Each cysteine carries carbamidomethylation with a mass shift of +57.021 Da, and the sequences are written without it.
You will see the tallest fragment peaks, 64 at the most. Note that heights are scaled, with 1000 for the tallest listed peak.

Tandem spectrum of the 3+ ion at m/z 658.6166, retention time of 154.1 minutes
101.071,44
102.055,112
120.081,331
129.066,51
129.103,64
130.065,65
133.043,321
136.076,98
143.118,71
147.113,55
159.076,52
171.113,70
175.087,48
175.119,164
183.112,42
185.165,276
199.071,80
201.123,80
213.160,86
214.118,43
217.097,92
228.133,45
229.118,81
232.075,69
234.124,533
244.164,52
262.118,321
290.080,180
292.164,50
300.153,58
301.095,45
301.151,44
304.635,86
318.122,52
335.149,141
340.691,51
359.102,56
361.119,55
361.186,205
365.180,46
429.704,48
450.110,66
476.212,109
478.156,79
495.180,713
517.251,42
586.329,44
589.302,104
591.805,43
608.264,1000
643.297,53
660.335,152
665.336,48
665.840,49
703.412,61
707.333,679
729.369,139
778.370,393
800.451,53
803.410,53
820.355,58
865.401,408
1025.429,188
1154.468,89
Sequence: NFVDLACECSAVICCR (almost certain, 99%)
Formula: C79H128N24O27S4; Monoisotopic mass: 1972.8264 Da; Precursor error: +0.8 ppm; Backbone bonds with an ion: 14 of 15; Protein match: Phospholipid-transporting ATPase IC (ATP8B1, O43520); Location: 852-867; Organism: Homo sapiens; Precursor neutral mass: 1972.828 Da
Labelled peaks:
175.119 y1
335.149 y2
495.180 y3
608.264 y4
304.635 y4²⁺
707.333 y5
778.370 y6
865.401 y7
1025.429 y8
1154.468 y9
262.118 b2
361.186 b3
476.212 b4
589.302 b5
660.335 b6
318.122 y2-NH3
478.156 y3-NH3
234.124 a2
143.118 int(AV-CO)
159.076 int(SA)
171.113 int(AV)
185.165 int(VI-CO)
201.123 int(DL-CO)
213.160 int(VI)
229.118 int(DL)
232.075 int(AC)
290.080 int(CE)
300.153 int(DLA)
361.119 int(ACE)
450.110 int(CEC)
102.055 Imm-E
120.081 Imm-F
133.043 Imm-C(cam)

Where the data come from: The material is from Homo sapiens. The protease used was trypsin. Ion dissociation was performed by HCD.